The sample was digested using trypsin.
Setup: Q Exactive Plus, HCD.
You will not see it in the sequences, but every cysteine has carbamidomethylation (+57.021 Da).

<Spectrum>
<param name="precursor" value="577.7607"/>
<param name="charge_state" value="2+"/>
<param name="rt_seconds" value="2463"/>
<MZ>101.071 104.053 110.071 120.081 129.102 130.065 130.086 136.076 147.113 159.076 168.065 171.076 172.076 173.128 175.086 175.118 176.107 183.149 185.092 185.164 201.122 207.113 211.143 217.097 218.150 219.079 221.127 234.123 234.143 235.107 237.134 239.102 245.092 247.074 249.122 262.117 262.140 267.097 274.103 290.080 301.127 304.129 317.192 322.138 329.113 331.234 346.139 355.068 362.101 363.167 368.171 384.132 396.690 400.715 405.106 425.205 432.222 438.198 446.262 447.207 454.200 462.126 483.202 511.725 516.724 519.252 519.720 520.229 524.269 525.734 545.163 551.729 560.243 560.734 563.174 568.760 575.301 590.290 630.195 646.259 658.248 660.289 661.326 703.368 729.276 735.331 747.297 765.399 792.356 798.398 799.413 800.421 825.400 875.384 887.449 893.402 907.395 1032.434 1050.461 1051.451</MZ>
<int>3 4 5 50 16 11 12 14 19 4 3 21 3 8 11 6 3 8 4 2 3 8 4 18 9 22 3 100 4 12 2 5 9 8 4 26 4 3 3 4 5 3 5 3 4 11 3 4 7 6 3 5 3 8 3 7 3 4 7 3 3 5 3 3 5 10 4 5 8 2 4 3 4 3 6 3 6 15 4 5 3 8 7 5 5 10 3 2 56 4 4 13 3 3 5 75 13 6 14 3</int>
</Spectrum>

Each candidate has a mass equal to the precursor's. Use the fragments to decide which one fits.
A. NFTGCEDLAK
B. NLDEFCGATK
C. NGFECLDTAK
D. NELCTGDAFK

(A)

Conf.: confident
Ion assignments: 120.081: immonium F, 129.102: y1-H2O, 130.086: y1-NH3, 147.113: y1, 159.076: int. TG, 201.122: y2-NH3, 218.150: y2, 221.127: int. FT-CO, 234.123: a2, 245.092: b2-NH3, 249.122: int. FT, 262.117: b2, 290.080: int. CE, 331.234: y3, 346.139: b3-NH3, 363.167: b3, 368.171: y6^2+, 405.106: int. CED, 438.198: y8-H2O^2+, 446.262: y4, 447.207: y8^2+, 462.126: int. GCED, 568.760: prec-H2O^2+, 575.301: y5, 735.331: y6, 792.356: y7, 875.384: y8-H2O, 893.402: y8